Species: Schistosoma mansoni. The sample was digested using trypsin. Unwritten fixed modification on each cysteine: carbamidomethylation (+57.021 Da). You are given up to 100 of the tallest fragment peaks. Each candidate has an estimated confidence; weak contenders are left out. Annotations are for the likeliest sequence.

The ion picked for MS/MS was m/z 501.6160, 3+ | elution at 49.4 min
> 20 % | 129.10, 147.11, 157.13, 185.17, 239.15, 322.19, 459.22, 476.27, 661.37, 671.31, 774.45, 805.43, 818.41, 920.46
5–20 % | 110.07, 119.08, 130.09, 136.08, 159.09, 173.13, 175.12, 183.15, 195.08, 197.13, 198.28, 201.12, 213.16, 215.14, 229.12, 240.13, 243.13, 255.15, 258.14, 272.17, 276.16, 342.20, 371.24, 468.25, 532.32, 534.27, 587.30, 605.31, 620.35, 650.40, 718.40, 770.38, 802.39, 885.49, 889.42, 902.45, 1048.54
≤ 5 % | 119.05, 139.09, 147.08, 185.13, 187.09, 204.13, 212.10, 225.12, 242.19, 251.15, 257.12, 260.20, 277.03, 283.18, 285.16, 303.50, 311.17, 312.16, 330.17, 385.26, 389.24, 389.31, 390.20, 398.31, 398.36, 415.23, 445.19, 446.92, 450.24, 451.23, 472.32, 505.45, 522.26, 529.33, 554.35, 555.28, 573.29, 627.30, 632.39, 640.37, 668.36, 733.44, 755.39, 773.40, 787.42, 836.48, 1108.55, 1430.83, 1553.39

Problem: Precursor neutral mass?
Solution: 1501.826 Da [(m/z − 1.00728) × 3].

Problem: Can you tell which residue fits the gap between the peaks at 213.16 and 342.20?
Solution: The residue matching the gap of 129.04 is glutamate (E), residue mass 129.04.

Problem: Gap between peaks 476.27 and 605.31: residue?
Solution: The separation is 129.04, consistent with glutamate (E) at residue mass 129.04.

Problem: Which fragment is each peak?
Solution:
y1+ +K 147.11
y2+ +E 276.16
y3+ +L 389.24
y4+ +S 476.27
y5+ +E 605.31
y6+ +I 718.40
y7+ +S 805.43
y8+ +D 920.46
y9+ +K 1048.54
b2+ +LV 213.16
b3+ +E 342.20
y1-H2O+ 129.10
y1-NH3+ 130.09
y2-H2O+ 258.14
y5-H2O+ 587.30
y7-H2O+ 787.42
y8-H2O+ 902.45
a2+ 185.17
int(SIE-H2O) 312.16
int(SIE) 330.17
int(DSIE) 445.19

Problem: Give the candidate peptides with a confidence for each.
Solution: LVELKDSIESLEK
How sure: confident, 99%

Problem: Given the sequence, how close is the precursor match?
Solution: Calculated m/z 501.6153 implies an error of +1.5 ppm.

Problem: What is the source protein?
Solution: Valine--tRNA ligase (A0A3Q0KJL0), residues 1072 to 1084.

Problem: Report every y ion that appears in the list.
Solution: y1, y2, y3, y4, y5, y6, y7, y8 and y9.

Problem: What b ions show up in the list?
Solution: b2 and b3.